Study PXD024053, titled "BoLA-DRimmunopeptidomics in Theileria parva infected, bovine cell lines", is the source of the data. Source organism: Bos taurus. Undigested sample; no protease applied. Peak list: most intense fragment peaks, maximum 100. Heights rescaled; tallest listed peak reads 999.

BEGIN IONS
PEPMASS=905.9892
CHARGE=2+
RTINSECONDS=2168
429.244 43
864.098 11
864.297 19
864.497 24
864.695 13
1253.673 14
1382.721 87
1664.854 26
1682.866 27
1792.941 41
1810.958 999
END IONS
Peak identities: 429.244 = y(4), 1253.673 = b(11), 1382.721 = b(12), 1664.854 = b(15), 1682.866 = y(15), 1810.958 = precursor
Proposed peptide: KGELEIQRDALEPGQK
Confidence: 0.90
Modifications: none; Chemical formula: C77H131N23O27; Matched intensity: 92%; Backbone bonds with an ion: 4 of 15; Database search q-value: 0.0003; From protein: Adenine phosphoribosyltransferase (APRT, Q56JW4); Protein positions: 107-122; Protein's organism: Bos taurus; Neutral mass: 1809.964 Da; Residues the ladder does not order: G2-L11, P13-Q15